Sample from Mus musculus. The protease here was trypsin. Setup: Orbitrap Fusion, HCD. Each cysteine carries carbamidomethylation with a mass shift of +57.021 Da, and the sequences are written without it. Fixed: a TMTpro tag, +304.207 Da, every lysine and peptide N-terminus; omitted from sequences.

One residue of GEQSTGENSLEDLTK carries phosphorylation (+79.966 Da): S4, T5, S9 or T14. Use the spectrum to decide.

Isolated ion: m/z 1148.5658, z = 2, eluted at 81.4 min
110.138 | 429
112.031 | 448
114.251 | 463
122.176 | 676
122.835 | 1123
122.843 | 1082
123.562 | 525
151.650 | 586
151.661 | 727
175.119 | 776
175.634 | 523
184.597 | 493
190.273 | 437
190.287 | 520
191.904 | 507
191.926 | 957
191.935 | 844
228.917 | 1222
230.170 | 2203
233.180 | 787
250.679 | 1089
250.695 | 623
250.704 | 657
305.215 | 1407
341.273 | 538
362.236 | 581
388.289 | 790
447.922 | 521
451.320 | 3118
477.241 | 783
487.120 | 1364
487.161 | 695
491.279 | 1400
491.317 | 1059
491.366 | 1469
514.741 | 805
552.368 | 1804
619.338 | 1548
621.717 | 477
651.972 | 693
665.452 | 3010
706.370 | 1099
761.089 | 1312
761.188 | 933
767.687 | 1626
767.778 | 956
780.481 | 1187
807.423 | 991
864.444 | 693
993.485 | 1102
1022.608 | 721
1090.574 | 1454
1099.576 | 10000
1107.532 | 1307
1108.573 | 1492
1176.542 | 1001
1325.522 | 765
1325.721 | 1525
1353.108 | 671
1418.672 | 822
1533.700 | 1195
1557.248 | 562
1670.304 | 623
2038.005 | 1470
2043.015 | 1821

b5 at 807.423, b7 at 993.485 and b8 at 1107.532 can be matched with the modification on S9, but not with it on T5. b4 at 706.370, b7 at 993.485 and b8 at 1107.532 can be matched with the modification on S9, but not with it on S4. The fragment evidence, y2 at 552.368, y3 at 665.452 and y4 at 780.481, agrees with S9 but not with T14. The modification is placed on S9, which gives GEQSTGENS[Phospho]LEDLTK.

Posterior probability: 99%
Ion assignments:
451.320	y1
552.368	y2
665.452	y3
780.481	y4
1022.608	y6
362.236	b1
491.279	b2
619.338	b3
706.370	b4
807.423	b5
864.444	b6
993.485	b7
1107.532	b8
1176.542	b9-H3PO4
1418.672	b11-H3PO4
1533.700	b12-H3PO4
1099.576	precursor-H3PO4++
305.215	cleaved tag